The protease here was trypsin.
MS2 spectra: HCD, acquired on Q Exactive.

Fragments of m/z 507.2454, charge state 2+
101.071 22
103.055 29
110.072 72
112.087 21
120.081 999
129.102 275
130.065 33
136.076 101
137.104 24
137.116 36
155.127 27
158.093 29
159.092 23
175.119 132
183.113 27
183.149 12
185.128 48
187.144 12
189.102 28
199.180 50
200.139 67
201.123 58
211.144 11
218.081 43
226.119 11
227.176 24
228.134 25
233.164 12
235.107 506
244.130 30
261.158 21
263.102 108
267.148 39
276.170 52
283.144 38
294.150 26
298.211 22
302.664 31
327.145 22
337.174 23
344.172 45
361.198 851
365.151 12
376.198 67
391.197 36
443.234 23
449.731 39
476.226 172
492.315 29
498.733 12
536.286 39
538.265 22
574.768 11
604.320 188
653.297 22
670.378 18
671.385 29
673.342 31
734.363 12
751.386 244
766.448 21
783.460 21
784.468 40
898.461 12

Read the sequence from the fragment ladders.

The neutral mass of the precursor (m/z 507.2454, 2+) is 1012.476 Da.

y series read C-terminus first; origin at water plus a proton (19.018):
y1 175.119: +156.101 = R
y2 361.198: +186.079 = W
y3 476.226: +115.028 = D
y4 604.320: +128.094 = K
y5 751.386: +147.066 = F
y6 898.461: +147.075 = F
Between the last y ion and the whole peptide (MH+): 115.02 = possibly D

The b-ion series, read from the N-terminus, with a start of 1.007 (one proton):
b2 263.102: +262.095 = a gap (could be D + F, or M + M, in either order)
b4 538.265: +275.163 = a gap (could be F + K, in either order)
b5 653.297: +115.032 = D
MH+ minus water minus the last b ion: 342.18 = a gap (could be R + W, in either order)

Combined: [115.02]FFKDWR. These steps give only the mass of each gap.

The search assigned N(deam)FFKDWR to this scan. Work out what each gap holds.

The gap of 115.02 is N(deam), calculated 115.027.
Peptide mass: 1012.477 Da (calculated).

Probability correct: 99%
What each peak is:
120.081 imm F
361.198 y2
235.107 a2
751.386 y5
604.320 y4
476.226 y3
175.119 y1
263.102 b2
376.198 y5^2
276.170 int FK
344.172 y2-NH3
449.731 y6^2
391.197 int FKD
302.664 y4^2
244.130 int KD
158.093 y1-NH3
294.150 y4-NH3^2
159.092 imm W
538.265 b4
653.297 b5
112.087 imm R-NH3
734.363 y5-NH3
498.733 p-NH3^2
898.461 y6